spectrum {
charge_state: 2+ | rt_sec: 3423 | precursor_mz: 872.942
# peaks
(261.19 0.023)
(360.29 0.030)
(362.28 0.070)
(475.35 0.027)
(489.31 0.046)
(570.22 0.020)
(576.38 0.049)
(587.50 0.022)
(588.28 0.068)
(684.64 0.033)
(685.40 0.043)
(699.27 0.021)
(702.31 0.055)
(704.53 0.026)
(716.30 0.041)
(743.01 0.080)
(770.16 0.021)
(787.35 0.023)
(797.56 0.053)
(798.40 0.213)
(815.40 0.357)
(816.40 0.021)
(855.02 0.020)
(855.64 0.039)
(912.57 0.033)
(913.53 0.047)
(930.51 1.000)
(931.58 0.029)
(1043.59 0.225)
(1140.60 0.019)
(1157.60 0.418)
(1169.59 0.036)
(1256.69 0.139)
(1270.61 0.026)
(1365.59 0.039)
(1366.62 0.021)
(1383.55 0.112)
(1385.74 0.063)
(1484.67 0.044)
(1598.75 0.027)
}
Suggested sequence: MEVEVNLPEQTITNK
ID confidence: confident, 99%
Modifications: none; Formula: C74H125N19O27S; Theoretical neutral mass: 1743.8713 Da; Share of listed intensity explained: 89%; Cleavages seen: 11 of 14; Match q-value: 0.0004; From protein: 3-isopropylmalate dehydratase small subunit (leuD, A0A0P0FCJ6); Location: 142-156; Neutral mass: 1743.869 Da; Stretches of unproven order: M1-E2, P8-E9, T13-N14
Peak assignments: b3 = 360.29; y3 = 362.28; y4 = 475.35; b4 = 489.31; b5-H2O = 570.22; y5 = 576.38; b5 = 588.28; b6-NH3 = 685.40; b6 = 702.31; y6 = 704.53; y13^2+ = 743.01; a7 = 787.35; b7-NH3 = 798.40; b7 = 815.40; y8-NH3 = 913.53; y8 = 930.51; y8 iso1 = 931.58; y9 = 1043.59; y10-NH3 = 1140.60; y10 = 1157.60; b10 = 1169.59; y11 = 1256.69; b11 = 1270.61; b12-H2O = 1365.59; b12 = 1383.55; y12 = 1385.74; b14 = 1598.75

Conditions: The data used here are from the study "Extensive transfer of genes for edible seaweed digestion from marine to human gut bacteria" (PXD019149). Organism(s): Bacteroides thetaiotaomicron. Experimental condition: strain: 3731. Peptides were produced with trypsin as the protease. Instrument used: LTQ Orbitrap Classic. Fragmentation used: CID. Expect fragment mass errors of up to 0.5 m/z.